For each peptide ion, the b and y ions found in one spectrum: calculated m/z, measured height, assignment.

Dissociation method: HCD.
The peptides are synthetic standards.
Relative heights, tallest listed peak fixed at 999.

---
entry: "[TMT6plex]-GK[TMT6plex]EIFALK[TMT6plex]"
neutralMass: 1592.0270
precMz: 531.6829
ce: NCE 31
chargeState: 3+
peak_list:
  - [287.19, 40, "b(1)"]
  - [322.73, 40, "b(2)^2"]
  - [376.28, 500, "y(1)"]
  - [387.25, 919, "b(3)^2"]
  - [443.79, 999, "b(4)^2"]
  - [489.36, 330, "y(2)"]
  - [517.33, 709, "b(5)^2"]
  - [552.84, 609, "b(6)^2"]
  - [560.40, 380, "y(3)"]
  - [609.39, 380, "b(7)^2"]
  - [653.93, 70, "y(7)^2"]
  - [707.47, 629, "y(4)"]
  - [773.49, 60, "b(3)"]
  - [820.55, 260, "y(5)"]
  - [949.59, 70, "y(6)"]
  - [1104.68, 70, "b(6)"]

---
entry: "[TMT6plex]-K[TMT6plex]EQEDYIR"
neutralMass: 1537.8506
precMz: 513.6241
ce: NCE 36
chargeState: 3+
peak_list:
  - [175.12, 280, "y(1)"]
  - [288.20, 10, "y(2)"]
  - [294.22, 20, "b(1)^2"]
  - [358.74, 80, "b(2)^2"]
  - [422.77, 60, "b(3)^2"]
  - [451.27, 280, "y(3)"]
  - [487.29, 70, "b(4)^2"]
  - [544.80, 999, "b(5)^2"]
  - [566.29, 70, "y(4)"]
  - [626.33, 270, "b(6)^2"]
  - [682.88, 130, "b(7)^2"]
  - [695.34, 50, "y(5)"]
  - [823.39, 50, "y(6)"]
  - [952.44, 80, "y(7)"]

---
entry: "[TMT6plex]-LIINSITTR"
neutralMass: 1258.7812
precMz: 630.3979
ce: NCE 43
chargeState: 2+
peak_list:
  - [175.12, 779, "y(1)"]
  - [276.17, 160, "y(2)"]
  - [343.25, 999, "b(1)"]
  - [377.21, 110, "y(3)"]
  - [456.34, 829, "b(2)"]
  - [490.30, 70, "y(4)"]
  - [569.42, 410, "b(3)"]
  - [577.33, 110, "y(5)"]
  - [683.47, 450, "b(4)"]
  - [691.37, 150, "y(6)"]
  - [770.50, 470, "b(5)"]
  - [804.46, 270, "y(7)"]
  - [883.58, 70, "b(6)"]
  - [917.54, 280, "y(8)"]
  - [984.63, 30, "b(7)"]

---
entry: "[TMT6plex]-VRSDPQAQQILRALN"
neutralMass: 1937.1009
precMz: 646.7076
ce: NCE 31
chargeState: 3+
peak_list:
  - [344.20, 999, "b(4)^2"]
  - [456.76, 20, "b(6)^2"]
  - [492.28, 20, "b(7)^2"]
  - [556.31, 20, "b(8)^2"]
  - [586.37, 10, "y(5)"]
  - [620.34, 30, "b(9)^2"]
  - [676.88, 20, "b(10)^2"]
  - [687.40, 10, "b(4)"]
  - [699.45, 10, "y(6)"]
  - [827.51, 10, "y(7)"]
  - [1251.72, 80, "y(11)"]

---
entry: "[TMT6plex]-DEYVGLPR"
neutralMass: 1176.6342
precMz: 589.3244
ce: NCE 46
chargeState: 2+
peak_list:
  - [175.12, 480, "y(1)"]
  - [271.18, 20, "y(5)^2"]
  - [272.17, 380, "y(2)"]
  - [345.20, 480, "b(1)"]
  - [385.26, 40, "y(3)"]
  - [442.28, 130, "y(4)"]
  - [474.24, 999, "b(2)"]
  - [541.35, 80, "y(5)"]
  - [637.30, 959, "b(3)"]
  - [704.41, 140, "y(6)"]
  - [736.37, 320, "b(4)"]
  - [793.39, 579, "b(5)"]
  - [833.45, 230, "y(7)"]
  - [906.48, 30, "b(6)"]

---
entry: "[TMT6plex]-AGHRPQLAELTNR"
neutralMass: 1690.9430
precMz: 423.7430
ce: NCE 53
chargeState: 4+
peak_list:
  - [175.12, 999, "y(1)"]
  - [217.80, 30, "b(4)^3"]
  - [248.15, 190, "b(3)^2"]
  - [250.15, 30, "b(5)^3"]
  - [252.15, 60, "y(4)^2"]
  - [289.16, 380, "y(2)"]
  - [301.21, 539, "b(1)"]
  - [326.20, 340, "b(4)^2"]
  - [358.23, 889, "b(2)"]
  - [374.72, 260, "b(5)^2"]
  - [390.21, 729, "y(3)"]
  - [438.75, 430, "b(6)^2"]
  - [495.29, 440, "b(3)"]
  - [503.29, 230, "y(4)"]
  - [632.34, 80, "y(5)"]
  - [703.37, 40, "y(6)"]
  - [876.50, 60, "b(6)"]

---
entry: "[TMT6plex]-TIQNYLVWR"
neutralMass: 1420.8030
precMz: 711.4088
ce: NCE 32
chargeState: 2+
peak_list:
  - [175.12, 739, "y(1)"]
  - [331.22, 539, "b(1)"]
  - [361.20, 160, "y(2)"]
  - [444.30, 290, "b(2)"]
  - [460.27, 110, "y(3)"]
  - [572.36, 250, "b(3)"]
  - [573.35, 100, "y(4)"]
  - [686.40, 490, "b(4)"]
  - [736.41, 120, "y(5)"]
  - [849.47, 669, "b(5)"]
  - [850.46, 360, "y(6)"]
  - [962.55, 829, "b(6)"]
  - [978.52, 509, "y(7)"]
  - [1061.62, 999, "b(7)"]
  - [1091.60, 549, "y(8)"]
  - [1247.70, 260, "b(8)"]

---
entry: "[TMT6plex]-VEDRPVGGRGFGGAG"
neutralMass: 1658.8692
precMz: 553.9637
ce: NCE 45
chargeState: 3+
peak_list:
  - [147.08, 579, "y(2)"]
  - [204.10, 100, "y(3)"]
  - [261.12, 90, "y(4)"]
  - [329.24, 909, "b(1)"]
  - [365.21, 420, "b(4)^2"]
  - [408.19, 40, "y(5)"]
  - [413.73, 30, "b(5)^2"]
  - [458.28, 749, "b(2)"]
  - [463.27, 90, "b(6)^2"]
  - [465.21, 40, "y(6)"]
  - [466.24, 60, "y(11)^2"]
  - [491.78, 70, "b(7)^2"]
  - [520.29, 180, "b(8)^2"]
  - [544.29, 559, "y(12)^2"]
  - [573.31, 999, "b(3)"]
  - [601.80, 220, "y(13)^2"]
  - [621.31, 40, "y(7)"]
  - [666.33, 70, "y(14)^2"]
  - [729.41, 20, "b(4)"]
  - [735.35, 829, "y(9)"]
  - [757.41, 30, "b(13)^2"]
  - [834.42, 320, "y(10)"]
  - [931.47, 919, "y(11)"]

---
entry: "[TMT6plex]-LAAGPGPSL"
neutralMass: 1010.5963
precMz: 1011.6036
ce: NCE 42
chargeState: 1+
peak_list:
  - [219.13, 90, "y(2)"]
  - [316.19, 250, "y(3)"]
  - [343.25, 999, "b(1)"]
  - [373.21, 70, "y(4)"]
  - [414.29, 979, "b(2)"]
  - [470.26, 100, "y(5)"]
  - [485.33, 450, "b(3)"]
  - [527.28, 30, "y(6)"]
  - [542.35, 290, "b(4)"]
  - [639.40, 20, "b(5)"]
  - [696.42, 30, "b(6)"]

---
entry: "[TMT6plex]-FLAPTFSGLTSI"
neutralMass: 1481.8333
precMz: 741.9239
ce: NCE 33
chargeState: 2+
peak_list:
  - [132.10, 50, "y(1)"]
  - [219.13, 300, "y(2)"]
  - [320.18, 150, "y(3)"]
  - [377.24, 120, "b(1)"]
  - [490.32, 220, "b(2)"]
  - [561.36, 999, "b(3)"]
  - [759.46, 519, "b(5)"]
  - [906.53, 250, "b(6)"]
  - [993.56, 240, "b(7)"]
  - [1050.58, 609, "b(8)"]
  - [1163.67, 260, "b(9)"]

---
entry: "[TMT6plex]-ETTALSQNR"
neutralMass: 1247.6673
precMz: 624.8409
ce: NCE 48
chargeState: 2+
peak_list:
  - [175.12, 999, "y(1)"]
  - [289.16, 40, "y(2)"]
  - [359.21, 140, "b(1)"]
  - [417.22, 20, "y(3)"]
  - [460.26, 80, "b(2)"]
  - [504.25, 40, "y(4)"]
  - [561.31, 210, "b(3)"]
  - [617.34, 20, "y(5)"]
  - [632.35, 290, "b(4)"]
  - [688.37, 20, "y(6)"]
  - [745.43, 70, "b(5)"]
  - [789.42, 20, "y(7)"]
  - [832.46, 20, "b(6)"]
  - [890.47, 50, "y(8)"]

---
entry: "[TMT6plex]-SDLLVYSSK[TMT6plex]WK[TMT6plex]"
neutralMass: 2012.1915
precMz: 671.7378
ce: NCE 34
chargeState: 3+
peak_list:
  - [376.28, 500, "y(1)"]
  - [432.23, 999, "b(2)"]
  - [503.83, 250, "y(4)^2"]
  - [545.31, 500, "b(3)"]
  - [547.34, 250, "y(5)^2"]
  - [562.36, 500, "y(2)"]
  - [628.87, 500, "y(6)^2"]
  - [658.40, 500, "b(4)"]
  - [678.41, 500, "y(7)^2"]
  - [726.43, 500, "b(9)^2"]
  - [757.47, 500, "b(5)"]
  - [791.49, 749, "y(9)^2"]

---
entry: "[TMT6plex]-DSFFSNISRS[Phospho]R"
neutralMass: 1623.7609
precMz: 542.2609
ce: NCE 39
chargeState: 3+
peak_list:
  - [175.12, 160, "y(1)"]
  - [345.20, 230, "b(1)"]
  - [432.23, 470, "b(2)"]
  - [579.30, 999, "b(3)"]
  - [585.25, 20, "y(4)"]
  - [642.33, 30, "b(9)^2"]
  - [726.37, 350, "b(4)"]
  - [813.40, 160, "b(5)"]
  - [927.44, 180, "b(6)"]

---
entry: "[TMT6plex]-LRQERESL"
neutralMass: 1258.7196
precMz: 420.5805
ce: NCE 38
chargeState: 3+
peak_list:
  - [132.10, 959, "y(1)"]
  - [219.13, 340, "y(2)"]
  - [250.18, 539, "b(2)^2"]
  - [314.21, 320, "b(3)^2"]
  - [343.25, 999, "b(1)"]
  - [378.73, 919, "b(4)^2"]
  - [456.78, 180, "b(5)^2"]
  - [499.36, 160, "b(2)"]
  - [504.28, 519, "y(4)"]
  - [633.32, 340, "y(5)"]
  - [756.46, 160, "b(4)"]
  - [761.38, 360, "y(6)"]